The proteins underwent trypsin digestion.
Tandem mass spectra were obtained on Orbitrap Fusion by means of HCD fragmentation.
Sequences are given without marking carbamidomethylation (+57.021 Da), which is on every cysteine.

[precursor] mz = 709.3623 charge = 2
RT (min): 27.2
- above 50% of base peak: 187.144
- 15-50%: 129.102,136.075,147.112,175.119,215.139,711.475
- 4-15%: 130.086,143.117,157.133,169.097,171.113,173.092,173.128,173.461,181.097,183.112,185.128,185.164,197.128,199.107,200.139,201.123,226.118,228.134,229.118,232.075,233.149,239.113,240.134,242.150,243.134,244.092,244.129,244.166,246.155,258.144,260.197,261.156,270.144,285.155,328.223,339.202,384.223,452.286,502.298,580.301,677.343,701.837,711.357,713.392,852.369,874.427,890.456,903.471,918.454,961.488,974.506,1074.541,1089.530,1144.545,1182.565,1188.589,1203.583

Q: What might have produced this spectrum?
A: TIESLDQEQLNK [99%]

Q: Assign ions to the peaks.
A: 129.102 -> y1-H2O+, 130.086 -> y1-NH3+, 147.112 -> y1+, 187.144 -> a2+, 197.128 -> b2-H2O+, 215.139 -> b2+, 244.129 -> y2-NH3+, 261.156 -> y2+, 502.298 -> y4+, 874.427 -> y7+, 1074.541 -> y9+, 1203.583 -> y10+